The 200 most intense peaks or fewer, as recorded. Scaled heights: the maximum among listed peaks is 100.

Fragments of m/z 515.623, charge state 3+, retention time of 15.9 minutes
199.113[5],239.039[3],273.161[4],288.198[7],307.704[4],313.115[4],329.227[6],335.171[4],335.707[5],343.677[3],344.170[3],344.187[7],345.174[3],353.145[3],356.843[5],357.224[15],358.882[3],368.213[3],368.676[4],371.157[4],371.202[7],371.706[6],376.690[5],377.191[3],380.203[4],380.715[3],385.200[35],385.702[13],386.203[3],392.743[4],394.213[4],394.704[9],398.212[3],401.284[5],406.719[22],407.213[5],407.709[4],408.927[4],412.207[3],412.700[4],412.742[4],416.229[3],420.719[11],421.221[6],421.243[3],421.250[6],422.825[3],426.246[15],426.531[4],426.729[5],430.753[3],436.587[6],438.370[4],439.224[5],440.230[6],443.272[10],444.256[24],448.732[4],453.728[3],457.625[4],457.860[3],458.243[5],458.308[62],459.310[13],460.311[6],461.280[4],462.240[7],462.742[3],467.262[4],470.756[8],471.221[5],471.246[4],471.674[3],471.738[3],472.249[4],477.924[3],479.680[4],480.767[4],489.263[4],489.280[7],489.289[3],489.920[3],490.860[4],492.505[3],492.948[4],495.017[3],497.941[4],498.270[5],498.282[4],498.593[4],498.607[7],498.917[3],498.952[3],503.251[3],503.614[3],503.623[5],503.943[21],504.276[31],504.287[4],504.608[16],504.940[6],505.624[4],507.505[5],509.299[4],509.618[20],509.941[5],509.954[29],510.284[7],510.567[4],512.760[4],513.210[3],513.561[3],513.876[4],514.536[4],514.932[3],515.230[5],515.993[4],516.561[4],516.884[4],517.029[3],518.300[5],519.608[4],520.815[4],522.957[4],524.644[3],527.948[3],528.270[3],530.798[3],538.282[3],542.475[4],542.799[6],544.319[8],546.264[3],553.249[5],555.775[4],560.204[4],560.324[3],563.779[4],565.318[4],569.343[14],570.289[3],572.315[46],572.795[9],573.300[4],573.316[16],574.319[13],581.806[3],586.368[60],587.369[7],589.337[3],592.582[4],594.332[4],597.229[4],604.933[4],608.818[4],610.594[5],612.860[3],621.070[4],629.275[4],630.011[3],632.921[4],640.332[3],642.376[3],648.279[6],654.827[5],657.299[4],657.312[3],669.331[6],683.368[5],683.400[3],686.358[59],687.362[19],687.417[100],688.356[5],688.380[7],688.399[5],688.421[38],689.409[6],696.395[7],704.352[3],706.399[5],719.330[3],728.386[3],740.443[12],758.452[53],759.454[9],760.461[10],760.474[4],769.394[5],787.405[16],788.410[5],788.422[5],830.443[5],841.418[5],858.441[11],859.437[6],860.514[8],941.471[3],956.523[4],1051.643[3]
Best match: RSLSQNTATQGLLR (0.99)
Elemental formula: C63H113N23O22; Matched intensity: 51%; Cleavages seen: 9 of 13; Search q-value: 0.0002; Protein match: Growth/differentiation factor 10 (Gdf10, P97737); Protein's organism: Mus musculus; Order taken from the database: R1-L3, L12-R14
Fragment ions:
687.42  y6
458.31  y4
586.37  y5
686.36  b6
758.45  y7
572.32  b5
385.20  b7-18^2
509.95  p-18^3 13C
444.26  b4
509.62  p-18^3
687.36  b6 13C
573.32  b5 13C
787.41  b7
426.25  b4-18
357.22  b3
569.34  y5-17
385.70  b7-18^2 13C
574.32  b5 13C2
459.31  y4 13C
740.44  y7-18
858.44  b8
420.72  b8-18^2
759.45  y7 13C
572.80  b11^2
544.32  a5
587.37  y5 13C
510.28  p-18^3 13C2
669.33  b6-17
421.25  y8-18^2
421.22  b8-18^2 13C
329.23  a3
460.31  y4 13C2
859.44  b8 13C
401.28  y3
830.44  a8
509.94  p-17^3
769.39  b7-18
788.41  b7 13C
841.42  b8-17
471.25  b9-18^2
563.78  b11-18^2
335.17  b6-17^2
956.52  y9-17
573.30  b11^2 13C
941.47  b9-18
386.20  b7-18^2 13C2
471.74  b9-17^2

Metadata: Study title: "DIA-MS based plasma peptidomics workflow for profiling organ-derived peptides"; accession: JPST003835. The sample was sourced from Mus musculus. Recorded for this sample: material: cerebellum; extract: endogenous peptide extract. Note that the peptides were measured with no protease digestion. MS/MS acquired on timsTOF HT.